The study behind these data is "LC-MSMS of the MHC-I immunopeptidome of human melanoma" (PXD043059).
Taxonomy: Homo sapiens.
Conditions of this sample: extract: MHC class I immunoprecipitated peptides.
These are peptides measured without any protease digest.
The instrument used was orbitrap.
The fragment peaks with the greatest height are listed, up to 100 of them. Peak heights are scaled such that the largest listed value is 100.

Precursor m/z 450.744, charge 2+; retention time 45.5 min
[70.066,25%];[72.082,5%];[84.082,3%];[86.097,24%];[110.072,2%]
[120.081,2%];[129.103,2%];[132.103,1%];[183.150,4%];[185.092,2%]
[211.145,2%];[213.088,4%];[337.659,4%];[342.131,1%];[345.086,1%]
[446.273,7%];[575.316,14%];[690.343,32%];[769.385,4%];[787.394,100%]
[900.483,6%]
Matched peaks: y1 = 132.103, y4 = 446.273, y5 = 575.316, y6 = 690.343, y7 = 787.394, b2 = 211.145, b7 = 769.385, a2 = 183.150, parent = 900.483, internal PD-CO = 185.092, internal PD = 213.088, internal PDE = 342.131, immonium P = 70.066, immonium L/I = 86.097
Likeliest peptide: LPDEARSL
Est. probability: 0.99
Could also be: none
Bonds covered: 5 of 7
Order taken from the database: A5-S7